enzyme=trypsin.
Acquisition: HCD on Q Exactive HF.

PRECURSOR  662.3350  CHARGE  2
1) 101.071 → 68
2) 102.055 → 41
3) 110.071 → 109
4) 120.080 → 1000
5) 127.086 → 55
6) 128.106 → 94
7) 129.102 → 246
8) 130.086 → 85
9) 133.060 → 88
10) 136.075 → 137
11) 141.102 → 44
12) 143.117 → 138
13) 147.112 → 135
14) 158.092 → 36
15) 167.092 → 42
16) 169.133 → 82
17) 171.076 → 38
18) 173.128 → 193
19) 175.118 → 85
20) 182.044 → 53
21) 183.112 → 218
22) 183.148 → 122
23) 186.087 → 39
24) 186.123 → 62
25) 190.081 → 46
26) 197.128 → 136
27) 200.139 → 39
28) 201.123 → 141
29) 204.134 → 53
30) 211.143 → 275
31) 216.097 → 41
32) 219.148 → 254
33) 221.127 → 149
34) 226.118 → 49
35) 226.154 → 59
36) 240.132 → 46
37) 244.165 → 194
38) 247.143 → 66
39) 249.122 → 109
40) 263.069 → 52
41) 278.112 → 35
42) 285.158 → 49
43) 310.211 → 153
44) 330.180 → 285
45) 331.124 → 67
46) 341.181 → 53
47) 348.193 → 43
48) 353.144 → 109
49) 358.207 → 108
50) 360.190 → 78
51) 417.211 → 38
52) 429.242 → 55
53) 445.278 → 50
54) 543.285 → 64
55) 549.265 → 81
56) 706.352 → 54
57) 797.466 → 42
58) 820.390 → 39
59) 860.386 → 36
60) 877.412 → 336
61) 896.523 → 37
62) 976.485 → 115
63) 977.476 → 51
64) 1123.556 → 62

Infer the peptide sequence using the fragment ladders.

Precursor m/z = 662.3350, charge = 2+, neutral mass = 1322.655 Da.

From the C-terminus, the y series, with water plus one proton (19.018) as its origin:
y1 147.112: +128.094 = K
y2 244.165: +97.053 = P
y3 358.207: +114.042 = N
y4 429.242: +71.035 = A
y5 543.285: +114.043 = N
y6 706.352: +163.067 = Y
y7 820.390: +114.038 = N
y8 877.412: +57.022 = G
y9 976.485: +99.073 = V
y10 1123.556: +147.071 = F
Taking the last y ion from MH+ leaves 200.11 = possibly L/I + S, or T + V (order not shown)

b series, read from the N-terminus, beginning at a proton (1.007):
b2 201.123: +200.116 = possibly L/I + S, or T + V (order not shown)
b3 348.193: +147.070 = F

That gives <gap 200.116>FVGNYNANPK; these steps do not settle the rest.

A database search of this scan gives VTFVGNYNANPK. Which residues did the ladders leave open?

- VT: calculated 200.116, observed 200.116
Peptide mass: 1322.662 Da (calculated).

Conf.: secure, 99%
Fragment matches: {"imm. F": 120.080, "y1-18": 129.102, "y1-17": 130.086, "imm. Y": 136.075, "y1": 147.112, "NA-28 internal": 158.092, "a2": 173.128, "b2-18": 183.112, "NA internal": 186.087, "b2": 201.123, "FV-28 internal": 219.148, "TF-28 internal": 221.127, "y2-18": 226.154, "y2": 244.165, "FV internal": 247.143, "TF internal": 249.122, "NY internal": 278.112, "b3-18": 330.180, "y3-17": 341.181, "b3": 348.193, "y3": 358.207, "y4": 429.242, "y5": 543.285, "y6": 706.352, "y7": 820.390, "y8-17": 860.386, "y8": 877.412, "y9": 976.485, "y10": 1123.556}